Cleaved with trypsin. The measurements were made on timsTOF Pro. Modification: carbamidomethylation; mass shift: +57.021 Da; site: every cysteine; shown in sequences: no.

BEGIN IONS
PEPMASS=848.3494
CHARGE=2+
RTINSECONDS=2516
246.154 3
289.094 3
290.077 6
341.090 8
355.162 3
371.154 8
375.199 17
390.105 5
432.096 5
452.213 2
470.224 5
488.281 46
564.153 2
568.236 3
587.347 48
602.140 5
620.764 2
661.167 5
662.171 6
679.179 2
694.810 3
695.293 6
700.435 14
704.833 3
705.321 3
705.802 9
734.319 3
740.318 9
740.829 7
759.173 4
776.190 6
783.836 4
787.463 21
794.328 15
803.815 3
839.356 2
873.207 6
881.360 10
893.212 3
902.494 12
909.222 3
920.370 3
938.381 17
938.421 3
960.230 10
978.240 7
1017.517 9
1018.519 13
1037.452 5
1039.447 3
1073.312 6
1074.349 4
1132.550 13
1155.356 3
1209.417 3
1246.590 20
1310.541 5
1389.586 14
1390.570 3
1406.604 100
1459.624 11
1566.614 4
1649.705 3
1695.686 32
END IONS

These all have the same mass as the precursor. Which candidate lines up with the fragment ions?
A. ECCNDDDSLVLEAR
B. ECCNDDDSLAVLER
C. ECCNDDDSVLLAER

Which one? A, ECCNDDDSLVLEAR. How many b and y ions does each candidate match? 16 for A, 13 for B and 14 for C.

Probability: 0.99
Labelled peaks:
- y2, 246.15
- b2, 290.08
- y3, 375.20
- CND internal, 390.11
- b3-H2O, 432.10
- y4, 488.28
- b4, 564.15
- y5, 587.35
- b5-H2O, 661.17
- b5, 679.18
- y12-H2O^2, 694.81
- y12-NH3^2, 695.29
- y6, 700.44
- b6-H2O, 776.19
- y13^2, 783.84
- y7, 787.46
- prec-H2O^2, 839.36
- y8, 902.49
- b7, 909.22
- b8-H2O, 978.24
- y9, 1017.52
- y10, 1132.55
- y11, 1246.59
- y12-NH3, 1389.59
- y12, 1406.60
- prec, 1695.69